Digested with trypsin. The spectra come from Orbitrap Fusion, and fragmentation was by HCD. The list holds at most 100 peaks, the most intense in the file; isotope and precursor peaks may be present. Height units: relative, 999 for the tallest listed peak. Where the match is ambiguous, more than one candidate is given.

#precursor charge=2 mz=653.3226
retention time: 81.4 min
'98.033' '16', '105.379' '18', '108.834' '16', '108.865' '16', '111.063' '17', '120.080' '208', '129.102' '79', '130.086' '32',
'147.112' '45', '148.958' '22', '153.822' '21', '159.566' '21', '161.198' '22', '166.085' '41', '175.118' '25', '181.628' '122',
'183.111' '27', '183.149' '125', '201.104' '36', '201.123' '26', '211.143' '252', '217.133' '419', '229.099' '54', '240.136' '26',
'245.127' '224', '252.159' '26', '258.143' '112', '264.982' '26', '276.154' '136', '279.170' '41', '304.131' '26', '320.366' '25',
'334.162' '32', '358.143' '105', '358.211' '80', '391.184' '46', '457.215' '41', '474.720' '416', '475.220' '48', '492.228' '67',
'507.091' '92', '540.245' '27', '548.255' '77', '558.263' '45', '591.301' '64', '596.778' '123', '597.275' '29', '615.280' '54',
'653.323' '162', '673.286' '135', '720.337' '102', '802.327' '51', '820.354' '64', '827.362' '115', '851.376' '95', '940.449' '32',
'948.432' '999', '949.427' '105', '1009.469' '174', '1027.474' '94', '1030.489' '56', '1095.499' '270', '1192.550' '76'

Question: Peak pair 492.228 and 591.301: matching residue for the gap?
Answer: The spacing comes out at 99.073. That corresponds to valine (V), residue mass 99.068.

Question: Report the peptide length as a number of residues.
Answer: Residues: 11.

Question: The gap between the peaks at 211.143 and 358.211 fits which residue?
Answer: It works out to 147.068, which fits phenylalanine (F) (residue mass 147.068).

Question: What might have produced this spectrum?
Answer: IPFPMEVTDEK 0.99

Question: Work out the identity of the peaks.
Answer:
m/z 147.112: y1+
m/z 276.154: y2+
m/z 391.184: y3+
m/z 492.228: y4+
m/z 591.301: y5+
m/z 720.337: y6+
m/z 851.376: y7+
m/z 948.432: y8+
m/z 474.720: y8++
m/z 1095.499: y9+
m/z 548.255: y9++
m/z 1192.550: y10+
m/z 596.778: y10++
m/z 211.143: b2+
m/z 358.211: b3+
m/z 1030.489: b9+
m/z 129.102: y1-H2O+
m/z 130.086: y1-NH3+
m/z 258.143: y2-H2O+
m/z 183.149: a2+
m/z 653.323: precursor++
m/z 183.111: int. VT-H2O
m/z 201.104: int. PM-CO
m/z 201.123: int. VT
m/z 217.133: int. PF-CO
m/z 229.099: int. PM
m/z 245.127: int. PF
m/z 358.143: int. PME
m/z 673.286: int. PMEVTD
m/z 120.080: imm. F
m/z 475.220: y8++ M+1
m/z 597.275: y10++ M+1
m/z 949.427: y8+ M+1

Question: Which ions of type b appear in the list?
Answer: b2, b3 and b9.

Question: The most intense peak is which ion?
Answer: The annotation at m/z 948.432 is y8+, which stands for the last 8 residues (PMEVTDEK), charge 1+.

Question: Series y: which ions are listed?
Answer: y1, y2, y3, y4, y5, y6, y7, y8, y9 and y10.